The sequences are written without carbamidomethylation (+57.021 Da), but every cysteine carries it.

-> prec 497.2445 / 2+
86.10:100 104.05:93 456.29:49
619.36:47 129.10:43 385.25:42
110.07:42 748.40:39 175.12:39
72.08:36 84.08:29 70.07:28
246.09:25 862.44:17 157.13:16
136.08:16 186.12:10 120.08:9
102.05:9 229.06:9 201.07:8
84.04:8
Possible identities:
1. MNEYAPLR	0.99
Modifications: none; Formula: C43H68N12O13S; Theoretical neutral mass: 992.4750 Da; Bonds covered: 6 of 7; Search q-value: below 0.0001; Order not shown by the fragments: P6-L7
Ions assigned:
L/I immonium: 86.10
M immonium: 104.05
y4: 456.29
y5: 619.36
y3: 385.25
y6: 748.40
y1: 175.12
P immonium: 70.07
b2: 246.09
y7: 862.44
Y immonium: 136.08
E immonium: 102.05
b2-NH3: 229.06
E-H2O immonium: 84.04

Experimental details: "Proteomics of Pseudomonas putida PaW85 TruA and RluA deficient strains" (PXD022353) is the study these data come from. The sample originates from Pseudomonas putida KT2440. Conditions of this sample: strain: PaW85 (KT2440 isogenic); material: whole cells; genotype: rluA deletion; medium: M9 glucose + casamino acids; time: mid-log phase. The sample was digested using trypsin. Acquisition instrument: LTQ Orbitrap XL.